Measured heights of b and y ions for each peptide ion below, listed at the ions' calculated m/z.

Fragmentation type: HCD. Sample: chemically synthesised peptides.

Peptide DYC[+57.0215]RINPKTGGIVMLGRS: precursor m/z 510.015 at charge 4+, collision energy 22
```text
106.050 (118) (y1)
216.632 (122) (y4 2+)
282.152 (287) (y5 2+)
319.172 (662) (y3)
331.686 (110) (y6 2+)
432.257 (901) (y4)
563.297 (999) (y5)
586.987 (69) (y16 3+)
595.229 (24) (b4)
631.801 (139) (b11 2+)
641.341 (27) (y17 3+)
644.670 (29) (b17 3+)
662.365 (69) (y6)
688.343 (777) (b12 2+)
708.313 (136) (b5)
737.877 (756) (b13 2+)
803.397 (260) (b14 2+)
822.356 (508) (b6)
```

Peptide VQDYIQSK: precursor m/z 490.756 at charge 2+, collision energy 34
```text
147.113 (111) (y1)
228.134 (381) (b2)
234.145 (435) (y2)
343.161 (119) (b3)
362.203 (506) (y3)
441.222 (29) (y7 2+)
475.287 (307) (y4)
638.351 (346) (y5)
753.378 (999) (y6)
881.436 (231) (y7)
```

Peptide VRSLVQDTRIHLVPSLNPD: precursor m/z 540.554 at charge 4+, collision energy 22
```text
231.098 (817) (y2)
345.140 (15) (y3)
435.918 (5) (b11 3+)
473.612 (25) (b12 3+)
506.635 (68) (b13 3+)
528.301 (4) (b9 2+)
538.986 (13) (b14 3+)
567.997 (106) (b15 3+)
605.691 (125) (b16 3+)
642.309 (10) (y6)
643.706 (999) (b17 3+)
653.373 (47) (b11 2+)
709.915 (36) (b12 2+)
759.449 (358) (b13 2+)
798.447 (27) (b7)
851.492 (32) (b15 2+)
908.034 (88) (b16 2+)
```

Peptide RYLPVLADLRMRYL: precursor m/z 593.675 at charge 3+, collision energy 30
```text
132.102 (90) (y1)
217.132 (13) (b3 2+)
265.658 (20) (b4 2+)
369.708 (82) (y5 2+)
426.250 (999) (y6 2+)
433.256 (43) (b3)
483.763 (20) (y7 2+)
530.309 (18) (b4)
582.307 (17) (y4)
599.359 (23) (b10 2+)
629.377 (74) (b5)
673.884 (22) (y11 2+)
730.426 (19) (y12 2+)
742.461 (27) (b6)
811.958 (58) (y13 2+)
813.498 (14) (b7)
928.525 (356) (b8)
```